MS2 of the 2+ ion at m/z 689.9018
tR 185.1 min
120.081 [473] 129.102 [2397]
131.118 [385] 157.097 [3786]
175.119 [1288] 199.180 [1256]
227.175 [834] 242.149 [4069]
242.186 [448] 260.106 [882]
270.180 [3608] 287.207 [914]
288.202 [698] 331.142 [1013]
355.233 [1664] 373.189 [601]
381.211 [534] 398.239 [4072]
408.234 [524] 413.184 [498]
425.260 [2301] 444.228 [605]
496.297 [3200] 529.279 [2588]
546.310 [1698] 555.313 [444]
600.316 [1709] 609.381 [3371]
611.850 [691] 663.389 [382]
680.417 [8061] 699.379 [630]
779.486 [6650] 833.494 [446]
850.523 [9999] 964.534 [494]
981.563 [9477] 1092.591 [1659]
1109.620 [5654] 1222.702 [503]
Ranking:
- (carb)-LIQMAVALAHIR (confidence 99%)
Mods: carbamylation on the N-terminus
Explained intensity: 93%
From protein: 2',5'-phosphodiesterase 12 (PDE12, Q6L8Q7)
Organism: Homo sapiens
Order not shown by the fragments: none
Fragment ions:
m/z 175.119: y1
m/z 288.202: y2
m/z 425.260: y3
m/z 496.297: y4
m/z 609.381: y5
m/z 680.417: y6
m/z 779.486: y7
m/z 850.523: y8
m/z 981.563: y9
m/z 1109.620: y10
m/z 555.313: y10^2+
m/z 1222.702: y11
m/z 611.850: y11^2+
m/z 157.097: b1
m/z 270.180: b2
m/z 398.239: b3
m/z 529.279: b4
m/z 600.316: b5
m/z 699.379: b6
m/z 408.234: y3-NH3
m/z 663.389: y6-NH3
m/z 833.494: y8-NH3
m/z 964.534: y9-NH3
m/z 1092.591: y10-NH3
m/z 381.211: b3-NH3
m/z 129.102: a1
m/z 242.186: a2
m/z 242.149: int IQ
m/z 260.106: int QM
m/z 331.142: int QMA
m/z 355.233: int AVAL
m/z 373.189: int IQM
m/z 444.228: int IQMA

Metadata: The sample was taken from Homo sapiens. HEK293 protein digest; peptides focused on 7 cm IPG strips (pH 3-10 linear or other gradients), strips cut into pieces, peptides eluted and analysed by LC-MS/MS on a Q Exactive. The sample: run type: fraction series; strain: HEK293; material: cells; dose: 1 mg peptide; fraction: 06. The digest was prepared with trypsin. Fragmented by HCD.